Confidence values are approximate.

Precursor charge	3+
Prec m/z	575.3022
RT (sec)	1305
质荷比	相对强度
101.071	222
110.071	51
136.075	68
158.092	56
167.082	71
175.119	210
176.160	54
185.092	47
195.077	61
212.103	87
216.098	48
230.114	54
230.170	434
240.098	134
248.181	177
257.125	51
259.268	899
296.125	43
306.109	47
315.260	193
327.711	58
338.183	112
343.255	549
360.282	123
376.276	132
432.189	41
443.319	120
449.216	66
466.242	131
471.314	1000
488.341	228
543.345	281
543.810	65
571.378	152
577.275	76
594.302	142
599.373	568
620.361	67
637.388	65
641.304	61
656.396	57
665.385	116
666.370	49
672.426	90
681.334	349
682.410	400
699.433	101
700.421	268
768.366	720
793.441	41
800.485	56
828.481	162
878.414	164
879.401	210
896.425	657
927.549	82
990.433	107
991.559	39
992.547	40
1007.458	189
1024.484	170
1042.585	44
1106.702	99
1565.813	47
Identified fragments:
mz,ion
175.12,y1 +R
338.18,y2 +Y
466.24,y3 +Q
594.30,y4 +Q
681.33,y5 +S
768.37,y6 +S
896.43,y7 +Q
1024.48,y8 +Q
343.26,b1 +[+229.1629]-I
471.31,b2 +Q
599.37,b3 +Q
700.42,b4 +T
828.48,b5 +Q
158.09,y1-NH3
449.22,y3-NH3
577.28,y4-NH3
878.41,y7-H2O
879.40,y7-NH3
1007.46,y8-NH3
682.41,b4-H2O
315.26,a1
443.32,a2
571.38,a3
672.43,a4
800.49,a5
212.10,int QT-H2O
216.10,int QS
230.11,int QT
257.13,int QQ
101.07,Q immonium
136.08,Y immonium
230.17,intact tag
Best match: [+229.1629]-IQQTQQSSQQYR
Estimated confidence: 99%
Modifications: a TMT 6/10/11-plex tag on the N-terminus
Molecular formula: C69[13C]4H119N22[15N]O25
Cleavages seen: 11 of 11
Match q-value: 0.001
Observed mass: 1722.885 Da
Cleavage: one end was not made by the enzyme

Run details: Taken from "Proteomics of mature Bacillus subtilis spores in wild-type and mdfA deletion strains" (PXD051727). Sample from Bacillus subtilis PY79. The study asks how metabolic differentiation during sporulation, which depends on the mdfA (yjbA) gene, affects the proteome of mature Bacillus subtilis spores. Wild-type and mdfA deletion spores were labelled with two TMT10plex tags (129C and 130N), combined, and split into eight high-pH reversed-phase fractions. Experimental condition: strain: PY79; material: mature spores; extract: high pH reversed-phase peptide fraction; fraction: 3. Proteins were proteolysed with trypsin. What were the spectra measured on? Orbitrap Fusion.